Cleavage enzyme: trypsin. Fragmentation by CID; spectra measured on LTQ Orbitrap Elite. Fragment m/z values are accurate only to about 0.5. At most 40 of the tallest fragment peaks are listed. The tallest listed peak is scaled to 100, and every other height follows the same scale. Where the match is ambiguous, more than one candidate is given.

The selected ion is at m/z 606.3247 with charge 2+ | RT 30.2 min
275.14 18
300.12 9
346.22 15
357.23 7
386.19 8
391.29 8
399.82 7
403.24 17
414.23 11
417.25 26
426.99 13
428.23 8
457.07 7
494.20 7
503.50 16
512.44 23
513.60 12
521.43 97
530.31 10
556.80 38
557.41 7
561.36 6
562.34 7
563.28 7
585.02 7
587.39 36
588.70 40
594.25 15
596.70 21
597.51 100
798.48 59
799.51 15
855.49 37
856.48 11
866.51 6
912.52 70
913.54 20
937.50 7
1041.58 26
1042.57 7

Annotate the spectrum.
y3+: 275.14
y4+: 346.22
y5+: 417.25
y6+: 530.31
y7+: 587.39
y9+: 798.48
y9++: 399.82
y10+: 855.49
y11+: 912.52
y12+: 1041.58
y12++: 521.43
y13++: 556.80
b3+: 300.12
b4+: 357.23
b5+: 414.23
b10+: 866.51
b11+: 937.50
b6-NH3+: 494.20
a5+: 386.19
y12-H2O++ or y6-H2O+: 512.44
precursor-H2O++: 597.51
y9+ M+1: 799.51
y10+ M+1: 856.48
y11+ M+1: 913.54
y12+ M+1: 1042.57

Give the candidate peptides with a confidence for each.
1. VAEGGPNGLAAGAK, confident, 99%

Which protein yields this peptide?
DNA-directed RNA polymerase subunit beta (rpoB, A0A1E7YQS2), residues 992 to 1005 (not unique: other genes encoding it, 1).

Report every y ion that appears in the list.
y3, y4, y5, y6, y7, y9, y10, y11, y12 and y13.